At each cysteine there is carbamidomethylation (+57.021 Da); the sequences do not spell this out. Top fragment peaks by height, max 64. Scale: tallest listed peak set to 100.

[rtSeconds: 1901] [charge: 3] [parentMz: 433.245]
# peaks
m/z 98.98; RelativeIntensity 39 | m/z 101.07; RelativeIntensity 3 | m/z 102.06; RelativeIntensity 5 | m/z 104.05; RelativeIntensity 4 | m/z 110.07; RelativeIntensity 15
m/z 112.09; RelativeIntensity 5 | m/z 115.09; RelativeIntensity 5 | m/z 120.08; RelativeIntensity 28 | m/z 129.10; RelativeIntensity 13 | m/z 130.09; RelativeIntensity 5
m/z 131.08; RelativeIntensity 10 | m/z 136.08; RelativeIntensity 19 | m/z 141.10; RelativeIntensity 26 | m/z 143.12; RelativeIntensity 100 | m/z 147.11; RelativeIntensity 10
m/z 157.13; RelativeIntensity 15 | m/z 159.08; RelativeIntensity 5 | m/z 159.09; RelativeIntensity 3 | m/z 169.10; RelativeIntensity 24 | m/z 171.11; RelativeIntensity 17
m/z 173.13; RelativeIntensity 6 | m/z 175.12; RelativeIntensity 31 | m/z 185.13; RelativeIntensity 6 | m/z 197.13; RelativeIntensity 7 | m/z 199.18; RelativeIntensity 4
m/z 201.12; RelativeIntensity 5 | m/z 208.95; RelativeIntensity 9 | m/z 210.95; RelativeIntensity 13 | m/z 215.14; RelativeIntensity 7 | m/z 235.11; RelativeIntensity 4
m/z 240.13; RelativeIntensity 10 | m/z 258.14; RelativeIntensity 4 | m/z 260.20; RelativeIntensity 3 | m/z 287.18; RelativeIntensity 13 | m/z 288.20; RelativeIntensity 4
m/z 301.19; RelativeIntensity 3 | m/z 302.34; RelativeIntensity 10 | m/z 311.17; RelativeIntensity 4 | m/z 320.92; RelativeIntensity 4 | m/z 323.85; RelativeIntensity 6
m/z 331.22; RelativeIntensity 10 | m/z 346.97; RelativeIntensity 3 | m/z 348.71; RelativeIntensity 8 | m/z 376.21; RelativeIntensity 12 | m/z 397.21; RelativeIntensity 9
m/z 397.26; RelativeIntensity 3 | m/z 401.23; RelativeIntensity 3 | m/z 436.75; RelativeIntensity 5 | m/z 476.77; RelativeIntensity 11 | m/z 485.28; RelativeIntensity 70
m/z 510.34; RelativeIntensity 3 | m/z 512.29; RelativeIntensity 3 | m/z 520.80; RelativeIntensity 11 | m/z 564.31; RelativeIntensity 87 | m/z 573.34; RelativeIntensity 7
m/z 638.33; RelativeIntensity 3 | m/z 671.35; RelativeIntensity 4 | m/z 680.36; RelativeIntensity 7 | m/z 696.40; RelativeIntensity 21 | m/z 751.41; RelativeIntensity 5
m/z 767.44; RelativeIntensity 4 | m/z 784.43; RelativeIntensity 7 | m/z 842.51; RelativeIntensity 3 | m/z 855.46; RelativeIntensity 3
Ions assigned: 175.12 = y1 +R, 331.22 = y2 +R, 573.34 = y4 +LE, 287.18 = y4^2, 401.23 = y6^2 +LD, 436.75 = y7^2 +A, 485.28 = y8^2 +P, 520.80 = y9^2 +A, 564.31 = y10^2 +S, 171.11 = b2 +GI, 258.14 = b3 +S, 671.35 = y5-NH3, 784.43 = y6-NH3, 855.46 = y7-NH3, 476.77 = y8-NH3^2, 240.13 = b3-H2O, 311.17 = b4-H2O, 143.12 = a2, 131.08 = internal SA-CO, 141.10 = internal AP-CO, 157.13 = internal AL-CO, 159.08 = internal SA, 169.10 = internal AP, 173.13 = internal IS-CO, 185.13 = internal AL, 201.12 = internal IS, 397.21 = internal PALD, 102.06 = imm(E), 112.09 = imm(R-NH3)
Match: GISAPALDLERR
Assignment confidence: firm
Formula: C55H96N18O18
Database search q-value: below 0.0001
Residues the ladder does not order: G1-I2, L7-D8, L9-E10

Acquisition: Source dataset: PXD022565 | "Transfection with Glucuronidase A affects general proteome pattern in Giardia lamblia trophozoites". Sample origin: Giardia duodenalis assemblage B. Experimental condition: strain: WBC6; material: trophozoites; genotype: wild type (untransfected); medium: modified TYI-S-33. enzyme=trypsin. Acquired on Q Exactive HF with HCD.